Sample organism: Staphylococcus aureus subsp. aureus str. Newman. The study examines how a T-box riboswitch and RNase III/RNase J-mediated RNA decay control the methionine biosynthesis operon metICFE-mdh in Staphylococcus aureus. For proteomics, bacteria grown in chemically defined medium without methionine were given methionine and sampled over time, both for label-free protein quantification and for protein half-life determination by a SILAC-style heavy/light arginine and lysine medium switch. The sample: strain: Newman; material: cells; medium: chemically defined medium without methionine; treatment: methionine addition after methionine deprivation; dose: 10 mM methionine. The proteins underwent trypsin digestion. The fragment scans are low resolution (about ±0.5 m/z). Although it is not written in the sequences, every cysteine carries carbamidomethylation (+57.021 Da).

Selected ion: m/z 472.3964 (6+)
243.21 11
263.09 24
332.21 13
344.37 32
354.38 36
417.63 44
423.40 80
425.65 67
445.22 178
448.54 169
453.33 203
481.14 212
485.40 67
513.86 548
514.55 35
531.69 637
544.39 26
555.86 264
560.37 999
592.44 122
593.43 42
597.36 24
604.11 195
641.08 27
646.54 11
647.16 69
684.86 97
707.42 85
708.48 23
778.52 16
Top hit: LPYAFDALEPHFDK[Label:13C(6)15N(2)]ETMEIHHDR[Label:13C(6)15N(4)]
Assignment confidence: leaning, 70%
Other candidates: another sequence or form (doubtful, 30%)
Fragment matches: 344.37 (y5++) | 604.11 (y14+++) | 647.16 (y15+++) | 684.86 (y16+++) | 445.22 (b4) | 592.44 (b5) | 707.42 (b6) | 778.52 (b7) | 593.43 (b5 isotope) | 708.48 (b6 isotope)